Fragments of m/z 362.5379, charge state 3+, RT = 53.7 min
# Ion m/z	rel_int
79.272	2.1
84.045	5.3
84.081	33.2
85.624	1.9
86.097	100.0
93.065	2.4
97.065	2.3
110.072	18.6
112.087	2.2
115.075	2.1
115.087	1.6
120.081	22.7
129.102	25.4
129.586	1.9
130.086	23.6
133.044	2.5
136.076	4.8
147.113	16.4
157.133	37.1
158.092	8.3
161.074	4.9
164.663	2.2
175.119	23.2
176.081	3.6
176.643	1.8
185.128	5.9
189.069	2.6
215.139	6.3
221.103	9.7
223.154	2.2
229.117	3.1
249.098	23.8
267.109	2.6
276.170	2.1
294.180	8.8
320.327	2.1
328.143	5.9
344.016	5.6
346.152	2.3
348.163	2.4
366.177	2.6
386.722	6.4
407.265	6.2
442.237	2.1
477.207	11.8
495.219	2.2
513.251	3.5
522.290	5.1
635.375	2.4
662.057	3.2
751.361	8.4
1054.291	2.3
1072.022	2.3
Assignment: ALEHIDLFK
Confidence: high, 99%
PTMs: none | Calculated mass: 1084.5917 Da | Bonds covered: 7 of 8 | Protein: Cell shape-determining protein MreB (mreB, A0A0B6ALH1) | Residues: 325-333 | Taxon: Priestia megaterium | Neutral mass: 1084.592 Da | Order not shown by the fragments: A1-L2
Assignments:
84.05  Imm-E-H2O
84.08  Imm-K-NH3
86.10  Imm-L/I
110.07  Imm-H
120.08  Imm-F
129.10  y1-H2O+
130.09  y1-NH3+
147.11  y1+
157.13  a2+
185.13  b2+
229.12  internal-ID
249.10  internal-EH-H2O
267.11  internal-EH
276.17  y2-H2O+
294.18  y2+
366.18  internal-HID
386.72  y6++
407.27  y3+
442.24  y7-H2O++
495.22  internal-EHID
522.29  y4+
635.38  y5+

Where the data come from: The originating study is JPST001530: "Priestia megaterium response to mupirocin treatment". Species of origin: Priestia megaterium NBRC 15308 = ATCC 14581. Conditions of this sample: strain: NBRC 15308 (ATCC 14581). The proteins were cleaved with trypsin. The measurements were made on Q Exactive.